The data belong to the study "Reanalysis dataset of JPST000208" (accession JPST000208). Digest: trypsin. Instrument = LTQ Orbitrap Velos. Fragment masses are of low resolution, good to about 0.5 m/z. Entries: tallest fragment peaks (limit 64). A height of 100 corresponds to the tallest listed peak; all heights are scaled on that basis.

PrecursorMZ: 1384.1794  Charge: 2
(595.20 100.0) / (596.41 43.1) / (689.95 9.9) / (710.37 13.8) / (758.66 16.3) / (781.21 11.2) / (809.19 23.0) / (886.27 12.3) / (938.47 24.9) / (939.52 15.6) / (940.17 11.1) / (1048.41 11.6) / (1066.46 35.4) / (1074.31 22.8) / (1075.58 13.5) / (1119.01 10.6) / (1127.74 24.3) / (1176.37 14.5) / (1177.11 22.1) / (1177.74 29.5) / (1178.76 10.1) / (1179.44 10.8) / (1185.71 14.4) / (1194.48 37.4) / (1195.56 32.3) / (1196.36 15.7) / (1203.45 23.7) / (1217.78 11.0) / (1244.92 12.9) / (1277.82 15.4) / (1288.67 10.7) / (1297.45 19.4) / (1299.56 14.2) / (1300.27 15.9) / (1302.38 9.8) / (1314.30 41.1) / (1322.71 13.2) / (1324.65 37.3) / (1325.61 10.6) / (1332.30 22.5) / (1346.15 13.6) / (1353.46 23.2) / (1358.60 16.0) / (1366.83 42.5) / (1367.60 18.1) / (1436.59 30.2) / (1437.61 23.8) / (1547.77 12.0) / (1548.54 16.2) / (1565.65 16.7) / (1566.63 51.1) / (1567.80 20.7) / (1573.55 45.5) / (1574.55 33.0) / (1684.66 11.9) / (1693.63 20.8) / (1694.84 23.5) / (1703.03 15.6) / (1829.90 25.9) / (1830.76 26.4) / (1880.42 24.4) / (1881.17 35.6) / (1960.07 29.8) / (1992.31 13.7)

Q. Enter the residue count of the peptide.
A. A total of 23 residues.

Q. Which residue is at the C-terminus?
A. R (arginine).

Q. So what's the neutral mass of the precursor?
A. Evaluating 2 × (m/z − 1.00728) gives 2766.344 Da.

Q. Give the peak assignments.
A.
  595.20 y5
  710.37 y6
  809.19 y7
  938.47 y8
  1066.46 y9
  1194.48 y10
  1436.59 y12
  1565.65 y13
  1693.63 y14
  1074.31 b9
  1573.55 b13
  1829.90 b15
  1048.41 y9-H2O
  1684.66 b14-NH3
  939.52 y8+i
  1195.56 y10+i
  1437.61 y12+i
  1574.55 b13+i
  1830.76 b15+i

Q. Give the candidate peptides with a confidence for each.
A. AVTKDEDEWKELEQKEVDYSGLR, 99%